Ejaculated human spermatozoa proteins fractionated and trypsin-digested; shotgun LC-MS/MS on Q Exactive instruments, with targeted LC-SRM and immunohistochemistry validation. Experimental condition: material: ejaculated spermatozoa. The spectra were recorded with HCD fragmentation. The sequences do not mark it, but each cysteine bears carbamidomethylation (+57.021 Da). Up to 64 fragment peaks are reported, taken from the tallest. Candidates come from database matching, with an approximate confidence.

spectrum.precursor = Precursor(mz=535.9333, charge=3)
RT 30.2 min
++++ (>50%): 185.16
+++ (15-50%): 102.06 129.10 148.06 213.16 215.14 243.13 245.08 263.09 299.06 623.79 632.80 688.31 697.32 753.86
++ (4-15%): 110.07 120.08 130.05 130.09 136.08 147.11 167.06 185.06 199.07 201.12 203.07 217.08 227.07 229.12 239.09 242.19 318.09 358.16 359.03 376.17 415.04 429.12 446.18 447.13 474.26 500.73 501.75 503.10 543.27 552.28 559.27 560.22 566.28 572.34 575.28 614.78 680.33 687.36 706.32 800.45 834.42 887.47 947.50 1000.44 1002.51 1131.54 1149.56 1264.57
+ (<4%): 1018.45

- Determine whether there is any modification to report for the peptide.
  Negative.

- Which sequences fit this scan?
  VLEDSDLKKSDIDE (prob. 99%)

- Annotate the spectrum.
  102.06	Imm-E
130.05	y1-H2O
148.06	y1
185.06	internal DS-H2O
185.16	a2
201.12	internal DL-CO
203.07	internal DS
213.16	b2
215.14	internal LE-CO
229.12	internal DL
242.19	internal LK
243.13	internal LE
245.08	y2-H2O
263.09	y2
318.09	internal DSD
358.16	y3-H2O
376.17	y3
447.13	internal EDSD
474.26	y8++
560.22	y5-H2O
566.28	y10-H2O++
575.28	y10++
623.79	y11-H2O++
632.80	y11++
688.31	y6-H2O
697.32	y12++
706.32	y6
753.86	y13++
834.42	y7
947.50	y8
1131.54	y10-H2O
1149.56	y10

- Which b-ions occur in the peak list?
  b2.